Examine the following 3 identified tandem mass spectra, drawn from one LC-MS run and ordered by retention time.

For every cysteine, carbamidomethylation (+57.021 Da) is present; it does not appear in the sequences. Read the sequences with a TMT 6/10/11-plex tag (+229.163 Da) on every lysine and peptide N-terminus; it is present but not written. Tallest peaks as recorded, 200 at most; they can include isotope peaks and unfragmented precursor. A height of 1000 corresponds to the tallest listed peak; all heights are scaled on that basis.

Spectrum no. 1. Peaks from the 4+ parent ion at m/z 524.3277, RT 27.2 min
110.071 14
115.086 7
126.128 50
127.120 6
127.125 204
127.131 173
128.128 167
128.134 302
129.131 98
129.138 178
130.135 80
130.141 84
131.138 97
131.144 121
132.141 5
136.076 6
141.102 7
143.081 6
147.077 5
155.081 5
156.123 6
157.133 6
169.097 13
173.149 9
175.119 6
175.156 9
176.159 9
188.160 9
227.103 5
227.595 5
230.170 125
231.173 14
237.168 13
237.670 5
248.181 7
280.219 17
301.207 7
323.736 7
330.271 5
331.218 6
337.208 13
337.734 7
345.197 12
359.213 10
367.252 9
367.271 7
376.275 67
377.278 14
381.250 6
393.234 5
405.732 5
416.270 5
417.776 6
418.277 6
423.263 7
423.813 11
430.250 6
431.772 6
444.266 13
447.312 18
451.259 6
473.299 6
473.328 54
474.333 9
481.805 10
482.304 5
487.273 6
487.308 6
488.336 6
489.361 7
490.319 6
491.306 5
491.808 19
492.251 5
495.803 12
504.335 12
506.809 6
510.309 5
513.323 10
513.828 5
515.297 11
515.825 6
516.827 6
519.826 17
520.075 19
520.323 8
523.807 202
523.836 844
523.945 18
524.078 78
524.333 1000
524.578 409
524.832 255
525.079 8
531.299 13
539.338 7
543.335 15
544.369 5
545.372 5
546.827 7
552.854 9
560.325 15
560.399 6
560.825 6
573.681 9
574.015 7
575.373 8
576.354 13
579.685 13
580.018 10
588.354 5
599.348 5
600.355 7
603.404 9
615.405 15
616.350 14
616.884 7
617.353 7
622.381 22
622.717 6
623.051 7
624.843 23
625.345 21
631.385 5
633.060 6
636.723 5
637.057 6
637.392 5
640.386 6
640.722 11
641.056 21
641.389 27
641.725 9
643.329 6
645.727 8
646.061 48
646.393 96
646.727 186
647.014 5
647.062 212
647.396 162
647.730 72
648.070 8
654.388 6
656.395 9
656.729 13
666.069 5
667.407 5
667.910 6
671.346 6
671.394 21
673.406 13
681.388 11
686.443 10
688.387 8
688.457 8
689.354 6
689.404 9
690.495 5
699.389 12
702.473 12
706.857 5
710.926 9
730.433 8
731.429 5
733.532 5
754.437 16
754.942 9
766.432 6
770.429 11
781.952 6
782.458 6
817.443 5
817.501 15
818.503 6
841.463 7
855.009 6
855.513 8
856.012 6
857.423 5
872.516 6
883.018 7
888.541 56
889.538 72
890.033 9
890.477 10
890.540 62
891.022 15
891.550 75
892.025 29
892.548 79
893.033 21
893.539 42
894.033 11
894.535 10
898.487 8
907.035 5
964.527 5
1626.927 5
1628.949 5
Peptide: KSSTQEEIKK
Assignment confidence: fairly high
Alternative assignments: nothing close
Calculated mass: 2093.2867 Da
Error: -2.4 ppm
Cleavages seen: 9 of 9
Protein match: Cofilin-2 (Cfl2, P45591)
Neutral mass: 2093.282 Da
Annotated peaks: [(376.275, "y1+"), (733.532, "y2+"), (367.271, "y2++"), (423.813, "y3++"), (488.336, "y4++"), (552.854, "y5++"), (616.884, "y6++"), (667.407, "y7++"), (710.926, "y8++"), (754.437, "y9++"), (337.734, "b2++"), (381.250, "b3++"), (431.772, "b4++"), (495.803, "b5++"), (560.325, "b6++"), (624.843, "b7++"), (681.388, "b8++"), (573.681, "b9+++"), (423.263, "b4-NH3++"), (519.826, "prec-H2O++++"), (520.075, "prec-NH3++++"), (524.333, "prec++++"), (230.170, "intact tag"), (126.128, "reporter"), (127.120, "reporter"), (127.125, "reporter"), (127.131, "reporter"), (128.128, "reporter"), (128.134, "reporter"), (129.131, "reporter"), (129.138, "reporter"), (130.135, "reporter"), (130.141, "reporter"), (131.138, "reporter"), (131.144, "reporter"), (132.141, "reporter M+1"), (231.173, "intact tag M+1"), (377.278, "y1+ M+1"), (520.323, "prec-NH3++++ M+1"), (524.578, "prec++++ M+1"), (524.832, "prec++++ M+2"), (525.079, "prec++++ M+3"), (560.825, "b6++ M+1"), (574.015, "b9+++ M+1"), (625.345, "b7++ M+1"), (667.910, "y7++ M+1"), (754.942, "y9++ M+1")]

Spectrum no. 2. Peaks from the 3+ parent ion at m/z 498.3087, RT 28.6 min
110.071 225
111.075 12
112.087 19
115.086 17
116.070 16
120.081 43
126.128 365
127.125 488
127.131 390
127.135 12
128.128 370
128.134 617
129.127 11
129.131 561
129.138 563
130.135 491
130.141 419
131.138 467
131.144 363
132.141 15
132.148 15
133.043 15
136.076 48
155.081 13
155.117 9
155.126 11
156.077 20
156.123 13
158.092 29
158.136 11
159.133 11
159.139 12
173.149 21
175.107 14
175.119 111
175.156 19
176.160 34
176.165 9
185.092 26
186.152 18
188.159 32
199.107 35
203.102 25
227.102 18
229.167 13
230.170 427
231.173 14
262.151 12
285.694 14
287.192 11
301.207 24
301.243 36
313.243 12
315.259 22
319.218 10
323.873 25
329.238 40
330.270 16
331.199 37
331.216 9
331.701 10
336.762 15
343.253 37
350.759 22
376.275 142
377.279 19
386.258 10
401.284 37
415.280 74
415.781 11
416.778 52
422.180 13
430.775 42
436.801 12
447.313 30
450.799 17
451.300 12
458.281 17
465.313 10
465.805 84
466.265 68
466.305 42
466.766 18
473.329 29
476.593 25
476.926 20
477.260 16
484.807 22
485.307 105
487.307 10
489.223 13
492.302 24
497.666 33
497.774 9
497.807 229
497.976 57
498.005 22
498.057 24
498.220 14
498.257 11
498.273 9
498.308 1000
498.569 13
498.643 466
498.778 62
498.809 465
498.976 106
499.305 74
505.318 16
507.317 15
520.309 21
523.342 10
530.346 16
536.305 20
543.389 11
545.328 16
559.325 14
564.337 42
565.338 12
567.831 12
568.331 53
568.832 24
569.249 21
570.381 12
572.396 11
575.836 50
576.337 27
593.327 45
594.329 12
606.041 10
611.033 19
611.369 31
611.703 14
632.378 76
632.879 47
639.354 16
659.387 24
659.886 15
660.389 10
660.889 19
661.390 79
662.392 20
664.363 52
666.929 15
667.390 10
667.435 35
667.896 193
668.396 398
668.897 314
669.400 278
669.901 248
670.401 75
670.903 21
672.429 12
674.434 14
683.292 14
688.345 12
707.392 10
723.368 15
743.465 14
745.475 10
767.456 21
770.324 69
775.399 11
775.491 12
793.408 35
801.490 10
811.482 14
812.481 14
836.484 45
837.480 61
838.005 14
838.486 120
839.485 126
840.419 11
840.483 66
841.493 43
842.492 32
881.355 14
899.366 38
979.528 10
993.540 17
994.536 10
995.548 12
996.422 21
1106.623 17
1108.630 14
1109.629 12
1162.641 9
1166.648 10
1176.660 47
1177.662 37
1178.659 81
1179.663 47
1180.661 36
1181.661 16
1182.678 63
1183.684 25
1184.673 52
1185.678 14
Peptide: LKEAGCK
Assignment confidence: fairly high
Alternative assignments: nothing close
Calculated mass: 1491.9052 Da
Error: -0.6 ppm
Cleavages seen: 6 of 6
Protein match: C->U-editing enzyme APOBEC-2 (Apobec2, Q9WV35)
Neutral mass: 1491.904 Da
Annotated peaks: [(376.275, "y1+"), (536.305, "y2+"), (593.327, "y3+"), (664.363, "y4+"), (793.408, "y5+"), (575.836, "y6++"), (343.253, "b1+"), (350.759, "b2++"), (415.280, "b3++"), (450.799, "b4++"), (559.325, "b6++"), (775.399, "y5-H2O+"), (315.259, "a1+"), (492.302, "prec-H2O+++"), (498.308, "prec+++"), (133.043, "imm. C(cam)"), (230.170, "intact tag"), (126.128, "reporter"), (127.125, "reporter"), (127.131, "reporter"), (127.135, "reporter"), (128.128, "reporter"), (128.134, "reporter"), (129.127, "reporter"), (129.131, "reporter"), (129.138, "reporter"), (130.135, "reporter"), (130.141, "reporter"), (131.138, "reporter"), (131.144, "reporter"), (132.141, "reporter M+1"), (132.148, "reporter M+1"), (231.173, "intact tag M+1"), (377.279, "y1+ M+1"), (415.781, "b3++ M+1"), (451.300, "b4++ M+1"), (498.643, "prec+++ M+1"), (498.976, "prec+++ M+2"), (576.337, "y6++ M+1"), (594.329, "y3+ M+1")]
Further peaks fit a co-eluting peptide: ICKHPESNFCSR (4+, m/z 499.01): y1+ 175.119, y2+ 262.151, y3+ 422.180, y4+ 569.249, y5+ 683.292, y6+ 770.324, y7+ 899.366, y8+ 996.422

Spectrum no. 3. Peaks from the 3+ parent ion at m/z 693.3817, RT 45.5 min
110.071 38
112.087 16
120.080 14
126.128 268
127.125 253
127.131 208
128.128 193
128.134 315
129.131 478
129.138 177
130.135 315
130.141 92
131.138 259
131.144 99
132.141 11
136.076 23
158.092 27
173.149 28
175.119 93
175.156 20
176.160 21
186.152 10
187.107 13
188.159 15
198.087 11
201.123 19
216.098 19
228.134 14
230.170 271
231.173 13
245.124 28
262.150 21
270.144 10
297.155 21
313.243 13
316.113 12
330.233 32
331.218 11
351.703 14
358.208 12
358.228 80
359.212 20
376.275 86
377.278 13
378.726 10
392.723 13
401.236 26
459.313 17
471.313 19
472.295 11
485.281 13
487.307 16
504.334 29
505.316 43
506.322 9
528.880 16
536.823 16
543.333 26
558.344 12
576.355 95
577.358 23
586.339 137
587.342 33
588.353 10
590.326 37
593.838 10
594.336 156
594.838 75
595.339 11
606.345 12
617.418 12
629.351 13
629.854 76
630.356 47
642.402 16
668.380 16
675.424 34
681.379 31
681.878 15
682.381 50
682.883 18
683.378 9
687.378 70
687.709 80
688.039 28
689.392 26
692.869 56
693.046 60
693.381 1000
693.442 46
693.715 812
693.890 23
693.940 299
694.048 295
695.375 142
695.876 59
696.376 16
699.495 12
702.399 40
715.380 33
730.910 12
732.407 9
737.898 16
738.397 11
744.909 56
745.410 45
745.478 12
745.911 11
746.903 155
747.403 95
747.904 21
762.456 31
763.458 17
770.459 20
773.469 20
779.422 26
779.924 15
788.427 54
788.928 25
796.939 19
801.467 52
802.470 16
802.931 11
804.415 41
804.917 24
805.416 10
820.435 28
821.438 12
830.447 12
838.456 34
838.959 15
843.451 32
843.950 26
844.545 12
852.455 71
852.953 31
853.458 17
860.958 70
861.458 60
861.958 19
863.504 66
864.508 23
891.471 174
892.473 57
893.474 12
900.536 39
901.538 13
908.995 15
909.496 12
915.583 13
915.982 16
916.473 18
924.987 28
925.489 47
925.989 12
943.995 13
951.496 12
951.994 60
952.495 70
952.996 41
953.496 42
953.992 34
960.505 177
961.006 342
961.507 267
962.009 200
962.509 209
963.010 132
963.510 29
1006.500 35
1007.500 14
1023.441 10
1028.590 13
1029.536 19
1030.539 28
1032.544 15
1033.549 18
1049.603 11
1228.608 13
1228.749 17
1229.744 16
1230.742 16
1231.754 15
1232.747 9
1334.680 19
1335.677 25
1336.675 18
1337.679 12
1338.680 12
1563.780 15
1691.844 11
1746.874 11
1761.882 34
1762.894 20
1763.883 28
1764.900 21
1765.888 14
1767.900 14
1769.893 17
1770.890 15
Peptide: QLDEKDAMVSQLSR
Assignment confidence: high
Alternative assignments: nothing close
Calculated mass: 2077.1243 Da
Error: -0.5 ppm
Cleavages seen: 13 of 13
Protein match: Myosin-4 (Myh4, Q5SX39)
Neutral mass: 2077.123 Da
Annotated peaks: [(175.119, "y1+"), (262.150, "y2+"), (590.326, "y5+"), (689.392, "y6+"), (820.435, "y7+"), (891.471, "y8+"), (1006.500, "y9+"), (682.381, "y10++"), (746.903, "y11++"), (804.415, "y12++"), (860.958, "y13++"), (358.228, "b1+"), (471.313, "b2+"), (586.339, "b3+"), (715.380, "b4+"), (536.823, "b5++"), (594.336, "b6++"), (629.854, "b7++"), (695.375, "b8++"), (744.909, "b9++"), (788.427, "b10++"), (852.455, "b11++"), (908.995, "b12++"), (158.092, "y1-NH3+"), (245.124, "y2-NH3+"), (358.208, "y3-NH3+"), (485.281, "y4-H2O+"), (737.898, "y11-H2O++"), (779.422, "b10-H2O++"), (843.451, "b11-H2O++"), (943.995, "b13-NH3++"), (330.233, "a1+"), (558.344, "a3+"), (687.378, "prec-H2O+++"), (693.381, "prec+++"), (187.107, "int VS"), (198.087, "int SQ-H2O"), (201.123, "int LS"), (216.098, "int SQ"), (459.313, "int EK-CO"), (487.307, "int EK"), (112.087, "imm. R-NH3"), (230.170, "intact tag"), (126.128, "reporter"), (127.125, "reporter"), (127.131, "reporter"), (128.128, "reporter"), (128.134, "reporter"), (129.131, "reporter"), (129.138, "reporter"), (130.135, "reporter"), (130.141, "reporter"), (131.138, "reporter"), (131.144, "reporter"), (132.141, "reporter M+1"), (231.173, "intact tag M+1"), (587.342, "b3+ M+1"), (594.838, "b6++ M+1"), (595.339, "b6++ M+2"), (630.356, "b7++ M+1"), (682.883, "y10++ M+1"), (683.378, "y10++ M+2"), (687.709, "prec-H2O+++ M+1"), (688.039, "prec-H2O+++ M+2"), (693.715, "prec+++ M+1"), (694.048, "prec+++ M+2"), (695.876, "b8++ M+1"), (696.376, "b8++ M+2"), (738.397, "y11-H2O++ M+1"), (745.410, "b9++ M+1"), (745.911, "b9++ M+2"), (747.403, "y11++ M+1"), (747.904, "y11++ M+2"), (779.924, "b10-H2O++ M+1"), (788.928, "b10++ M+1"), (804.917, "y12++ M+1"), (805.416, "y12++ M+2"), (821.438, "y7+ M+1"), (843.950, "b11-H2O++ M+1"), (852.953, "b11++ M+1"), (853.458, "b11++ M+2"), (861.458, "y13++ M+1"), (861.958, "y13++ M+2"), (892.473, "y8+ M+1"), (893.474, "y8+ M+2"), (909.496, "b12++ M+1"), (1007.500, "y9+ M+1")]

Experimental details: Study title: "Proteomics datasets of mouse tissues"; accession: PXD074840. Sample: Mus musculus. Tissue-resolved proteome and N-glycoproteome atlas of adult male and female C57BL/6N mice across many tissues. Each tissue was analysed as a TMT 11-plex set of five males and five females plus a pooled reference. Tissue lysis in RIPA, acetone precipitation, trypsin digestion, TMT11plex labelling, ZIC-HILIC glycopeptide enrichment; Vanquish Neo nanoLC, Orbitrap Exploris 240, DDA stepped HCD. Sample conditions: strain: C57BL/6N; sex: male and female mixed in TMT set. The proteins were cleaved with trypsin. Run on Orbitrap Exploris 240, fragmented with HCD.